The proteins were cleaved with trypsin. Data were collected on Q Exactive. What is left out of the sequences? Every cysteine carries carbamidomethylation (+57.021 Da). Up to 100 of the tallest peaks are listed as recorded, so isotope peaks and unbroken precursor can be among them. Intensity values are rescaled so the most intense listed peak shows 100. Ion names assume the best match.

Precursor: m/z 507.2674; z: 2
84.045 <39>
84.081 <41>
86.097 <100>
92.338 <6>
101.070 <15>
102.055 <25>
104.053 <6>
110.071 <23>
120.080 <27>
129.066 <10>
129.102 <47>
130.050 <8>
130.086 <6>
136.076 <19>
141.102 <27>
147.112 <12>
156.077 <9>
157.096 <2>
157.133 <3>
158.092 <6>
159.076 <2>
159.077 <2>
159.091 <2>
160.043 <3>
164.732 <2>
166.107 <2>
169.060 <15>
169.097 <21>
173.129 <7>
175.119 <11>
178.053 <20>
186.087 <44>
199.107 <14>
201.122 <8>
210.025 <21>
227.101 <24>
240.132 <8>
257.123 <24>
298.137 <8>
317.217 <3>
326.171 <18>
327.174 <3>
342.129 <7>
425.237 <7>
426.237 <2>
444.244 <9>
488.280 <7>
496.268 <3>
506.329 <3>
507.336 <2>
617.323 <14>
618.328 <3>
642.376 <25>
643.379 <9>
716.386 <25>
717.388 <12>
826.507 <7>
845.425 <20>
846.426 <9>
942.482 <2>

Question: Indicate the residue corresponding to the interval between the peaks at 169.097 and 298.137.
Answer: The separation is 129.040, consistent with glutamate (E) at residue mass 129.043.

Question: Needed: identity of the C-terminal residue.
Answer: R, that is, arginine.

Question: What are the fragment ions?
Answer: y1+ at 175.119 | y4+ at 488.280 | y5+ at 617.323 | y6+ at 716.386 | y7+ at 845.425 | y8+ at 942.482 | b2+ at 169.097 | b3+ at 298.137 | y1-NH3+ at 158.092 | a2+ at 141.102 | PEV internal at 326.171 | imm. E-H2O at 84.045 | imm. L/I at 86.097 | imm. E at 102.055 | PEV internal isotope at 327.174 | y5+ isotope at 618.328 | y6+ isotope at 717.388 | y7+ isotope at 846.426

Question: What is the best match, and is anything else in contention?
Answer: APEVEELAR, 99%

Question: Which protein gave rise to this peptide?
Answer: Nestin (Nes, Q6P5H2), residues 173 to 181.